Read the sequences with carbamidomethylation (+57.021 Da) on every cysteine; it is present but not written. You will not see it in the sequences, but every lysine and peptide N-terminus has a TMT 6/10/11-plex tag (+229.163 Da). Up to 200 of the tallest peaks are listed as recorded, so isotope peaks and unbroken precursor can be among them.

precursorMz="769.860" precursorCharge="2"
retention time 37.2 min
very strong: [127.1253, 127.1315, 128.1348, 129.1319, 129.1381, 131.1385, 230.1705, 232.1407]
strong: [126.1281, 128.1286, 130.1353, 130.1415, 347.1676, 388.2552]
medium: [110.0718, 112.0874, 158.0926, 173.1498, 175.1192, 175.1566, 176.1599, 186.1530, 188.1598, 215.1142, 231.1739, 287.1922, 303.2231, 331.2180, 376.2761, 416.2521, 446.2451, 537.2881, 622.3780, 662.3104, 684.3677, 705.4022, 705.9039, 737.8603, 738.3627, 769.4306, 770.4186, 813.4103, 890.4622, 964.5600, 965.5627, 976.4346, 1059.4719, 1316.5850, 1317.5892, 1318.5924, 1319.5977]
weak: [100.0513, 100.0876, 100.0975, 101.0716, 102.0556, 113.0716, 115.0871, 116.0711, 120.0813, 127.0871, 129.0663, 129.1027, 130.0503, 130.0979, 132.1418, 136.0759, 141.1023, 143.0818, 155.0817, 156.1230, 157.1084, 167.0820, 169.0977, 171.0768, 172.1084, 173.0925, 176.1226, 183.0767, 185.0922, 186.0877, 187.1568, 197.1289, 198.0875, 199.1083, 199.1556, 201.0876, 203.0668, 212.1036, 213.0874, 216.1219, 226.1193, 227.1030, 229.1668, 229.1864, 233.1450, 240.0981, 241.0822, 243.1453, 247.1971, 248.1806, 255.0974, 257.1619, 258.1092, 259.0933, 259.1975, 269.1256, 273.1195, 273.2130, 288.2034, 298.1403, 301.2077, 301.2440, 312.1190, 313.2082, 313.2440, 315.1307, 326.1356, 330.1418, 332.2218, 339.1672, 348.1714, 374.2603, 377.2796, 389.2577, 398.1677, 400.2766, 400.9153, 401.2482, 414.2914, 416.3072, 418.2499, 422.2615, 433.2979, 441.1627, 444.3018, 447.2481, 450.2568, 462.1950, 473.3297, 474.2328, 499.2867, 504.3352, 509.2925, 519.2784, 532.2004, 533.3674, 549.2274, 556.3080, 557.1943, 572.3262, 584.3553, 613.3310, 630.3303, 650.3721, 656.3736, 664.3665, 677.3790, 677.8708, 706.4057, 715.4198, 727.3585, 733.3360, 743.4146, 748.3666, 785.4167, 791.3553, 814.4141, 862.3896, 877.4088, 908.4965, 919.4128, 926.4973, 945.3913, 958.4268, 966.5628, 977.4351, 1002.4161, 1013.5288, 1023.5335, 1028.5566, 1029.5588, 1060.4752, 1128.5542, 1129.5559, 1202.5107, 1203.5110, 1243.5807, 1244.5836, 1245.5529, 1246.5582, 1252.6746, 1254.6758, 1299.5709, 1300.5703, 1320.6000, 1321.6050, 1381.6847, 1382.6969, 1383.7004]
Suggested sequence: WM[+15.9949]GGAELSDDGR
Posterior probability: 99%
Modifications: oxidation on M2 | Formula: C61[13C]4H100N17[15N]O23S | Bond coverage: 11 of 11 | Protein match: Prolyl endopeptidase (Prep, Q9QUR6) | Position in protein: 234-245 | Species: Mus musculus | Stretches of unproven order: none
Assigned peaks: 102.0556 is imm E, 112.0874 is imm R-NH3, 126.1281 is reporter, 127.1253 is reporter, 127.1315 is reporter, 128.1286 is reporter, 128.1348 is reporter, 129.1319 is reporter, 129.1381 is reporter, 130.1353 is reporter, 130.1415 is reporter, 131.1385 is reporter, 132.1418 is reporter 13C, 157.1084 is y1-H2O, 158.0926 is y1-NH3, 175.1192 is y1, 176.1226 is y1 13C, 186.0877 is int. GGA, 215.1142 is y2-NH3, 230.1705 is whole tag, 231.1739 is whole tag 13C, 232.1407 is y2, 233.1450 is y2 13C, 240.0981 is int. GAE-H2O, 258.1092 is int. GAE, 315.1307 is int. GGAE, 330.1418 is y3-NH3, 347.1676 is y3, 348.1714 is y3 13C, 388.2552 is a1, 389.2577 is a1 13C, 416.2521 is b1, 462.1950 is y4, 499.2867 is b2-CH4SO, 532.2004 is y5-NH3, 549.2274 is y5, 556.3080 is b3-CH4SO, 613.3310 is b4-CH4SO, 662.3104 is y6, 684.3677 is b5-CH4SO, 737.8603 is precursor-CH4SO^2, 738.3627 is precursor-CH4SO^2 13C, 748.3666 is b5, 791.3553 is y7, 813.4103 is b6-CH4SO, 814.4141 is b6-CH4SO 13C, 862.3896 is y8, 877.4088 is b6, 919.4128 is y9, 926.4973 is b7-CH4SO, 958.4268 is y10-H2O, 976.4346 is y10, 977.4351 is y10 13C, 1013.5288 is b8-CH4SO, 1059.4719 is y11-CH4SO, 1060.4752 is y11-CH4SO 13C, 1128.5542 is b9-CH4SO, 1129.5559 is b9-CH4SO 13C, 1243.5807 is b10-CH4SO, 1244.5836 is b10-CH4SO 13C
Another precursor seems to contribute: GYSIPECQK, charge 2, m/z 770.42; its peaks: 376.2761 is y1, 450.2568 is b2, 504.3352 is y2, 537.2881 is b3, 650.3721 is b4, 664.3665 is y3, 890.4622 is y5

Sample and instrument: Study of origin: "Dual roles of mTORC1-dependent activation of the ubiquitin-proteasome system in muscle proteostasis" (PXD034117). The sample was taken from Mus musculus. Proteins were cut into peptides with trypsin. What were the spectra measured on? Q Exactive HF.